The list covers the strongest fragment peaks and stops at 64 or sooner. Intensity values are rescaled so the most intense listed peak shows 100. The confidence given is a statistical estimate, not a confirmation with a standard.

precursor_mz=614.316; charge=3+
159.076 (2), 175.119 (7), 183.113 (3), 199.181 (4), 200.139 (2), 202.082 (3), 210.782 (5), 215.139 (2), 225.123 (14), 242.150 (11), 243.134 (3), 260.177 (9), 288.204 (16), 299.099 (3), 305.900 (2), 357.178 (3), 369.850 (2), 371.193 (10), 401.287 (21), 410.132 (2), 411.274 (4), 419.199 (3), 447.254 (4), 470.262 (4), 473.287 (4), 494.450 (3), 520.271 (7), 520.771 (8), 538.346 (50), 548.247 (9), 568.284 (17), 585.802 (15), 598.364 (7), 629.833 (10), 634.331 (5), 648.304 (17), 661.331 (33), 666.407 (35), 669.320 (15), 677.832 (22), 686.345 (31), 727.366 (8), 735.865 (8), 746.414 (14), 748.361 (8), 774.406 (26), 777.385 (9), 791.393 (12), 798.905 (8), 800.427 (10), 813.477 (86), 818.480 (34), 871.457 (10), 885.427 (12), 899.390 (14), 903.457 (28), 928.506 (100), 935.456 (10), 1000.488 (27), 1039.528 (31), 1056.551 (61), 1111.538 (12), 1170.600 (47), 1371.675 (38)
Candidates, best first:
1) (+42.01)-SIQVSNNQDFQHILR (99%)
Modifications: acetylation on the N-terminus | Elemental formula: C79H125N25O26 | Calculated monoisotopic mass: 1839.9228 Da | Bonds covered: 12 of 14 | Protein match: 40S ribosomal protein S18, putative (BN1205_065930, B9PMB3) | Location: 2-16 | Species: Toxoplasma gondii | Precursor neutral mass: 1839.926 Da
Annotation: 175.119: y1; 202.082: internal-SN; 215.139: a2; 225.123: b2-H2O; 242.150: internal-IQ; 243.134: b2; 288.204: y2; 371.193: b3; 401.287: y3; 470.262: b4; 520.271: y8-NH3++; 520.771: y8-NH3++ M+1; 538.346: y4; 585.802: y9++; 666.407: y5; 677.832: y11-NH3++; 686.345: y11++; 727.366: y12-NH3++; 735.865: y12++; 791.393: y13-NH3++; 813.477: y6; 928.506: y7; 1039.528: y8-NH3; 1056.551: y8; 1170.600: y9; 1371.675: y11
Probably mixed in: RFDEILEASDGIM(+15.99)VAR (3+), giving 548.247: b4; 661.331: b5; 903.457: b7; 935.456: y9

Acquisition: The study's record names Homo sapiens and Toxoplasma gondii RH. Recorded for this sample: strain: RH AP2XII-1 mAID / AP2XI-2 mAID; material: infected human foreskin fibroblast cells; genotype: AP2XII-1 and AP2XI-2 conditional double knockdown (auxin-inducible degron); treatment: indole-3-acetic acid (AP2 depletion); time: 48 h; medium: DMEM with 10% fetal bovine serum. Proteins were cut into peptides with trypsin. The spectra were recorded on Q Exactive HF.